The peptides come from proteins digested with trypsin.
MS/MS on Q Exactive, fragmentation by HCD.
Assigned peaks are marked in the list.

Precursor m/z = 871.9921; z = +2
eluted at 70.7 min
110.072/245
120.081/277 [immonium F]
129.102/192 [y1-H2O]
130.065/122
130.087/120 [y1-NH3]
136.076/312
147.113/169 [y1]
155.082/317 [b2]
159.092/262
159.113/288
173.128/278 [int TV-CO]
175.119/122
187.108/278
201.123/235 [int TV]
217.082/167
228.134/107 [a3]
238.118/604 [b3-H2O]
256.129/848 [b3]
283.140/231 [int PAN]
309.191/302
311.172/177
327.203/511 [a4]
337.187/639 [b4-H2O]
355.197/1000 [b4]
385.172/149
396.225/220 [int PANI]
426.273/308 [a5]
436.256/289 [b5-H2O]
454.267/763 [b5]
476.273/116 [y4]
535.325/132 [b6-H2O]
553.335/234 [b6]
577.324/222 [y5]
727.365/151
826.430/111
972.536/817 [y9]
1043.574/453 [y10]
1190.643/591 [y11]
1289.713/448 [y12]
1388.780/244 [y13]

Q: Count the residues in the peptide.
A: It has 17 residues.

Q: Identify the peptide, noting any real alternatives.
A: PGTVVVFAPANITTEVK
Est. probability: 0.99

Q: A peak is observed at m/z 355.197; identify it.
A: At m/z 355.197: b4, corresponding to the first 4 residues (PGTV), charge 1+.

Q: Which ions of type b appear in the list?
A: b2, b3, b4, b5 and b6.

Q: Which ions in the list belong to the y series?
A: y1, y4, y5, y9, y10, y11, y12 and y13.